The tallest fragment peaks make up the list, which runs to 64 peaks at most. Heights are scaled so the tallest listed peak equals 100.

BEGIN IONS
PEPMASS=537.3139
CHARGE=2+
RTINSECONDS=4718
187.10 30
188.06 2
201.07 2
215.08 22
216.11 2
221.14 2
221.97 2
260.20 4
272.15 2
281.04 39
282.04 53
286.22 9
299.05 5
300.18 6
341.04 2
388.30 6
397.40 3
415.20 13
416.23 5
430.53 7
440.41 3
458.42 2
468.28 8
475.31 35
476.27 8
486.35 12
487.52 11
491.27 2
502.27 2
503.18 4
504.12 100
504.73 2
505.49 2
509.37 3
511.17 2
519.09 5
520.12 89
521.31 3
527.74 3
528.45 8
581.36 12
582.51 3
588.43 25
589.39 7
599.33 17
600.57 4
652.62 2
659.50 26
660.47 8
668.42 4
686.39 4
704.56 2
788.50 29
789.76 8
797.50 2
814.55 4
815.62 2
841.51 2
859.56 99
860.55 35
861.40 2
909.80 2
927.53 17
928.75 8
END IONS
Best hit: TLAEALSQIK
Match probability: 0.99
Other contenders: nothing close
Elemental formula: C47H84N12O16
Mass error: +0.4 ppm
Backbone bonds with an ion: 8 of 9
Precursor neutral mass: 1072.613 Da
Residues whose order the peaks leave open: T1-L2
Ion assignments: 859.56: y8 | 860.55: y8+i | 475.31: y4 | 187.10: a2 | 788.50: y7 | 659.50: y6 | 588.43: y5 | 215.08: b2 | 599.33: b6 | 927.53: b9 | 415.20: b4 | 581.36: b6-18 | 486.35: b5 | 286.22: b3 | 528.45: parent-18^2 | 476.27: y4+i | 468.28: b5-18 | 660.47: y6+i | 589.39: y5+i | 388.30: y3 | 686.39: b7 | 260.20: y2 | 668.42: b7-18 | 814.55: b8 | 582.51: b6-18+i | 397.40: b4-18 | 815.62: b8+i | 841.51: y8-18

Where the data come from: Species sampled: Thermaerobacillus caldiproteolyticus. Digestion enzyme: trypsin. Spectra from LTQ Orbitrap Elite, fragmentation method CID. MS2 resolution: low (0.5 m/z tolerance).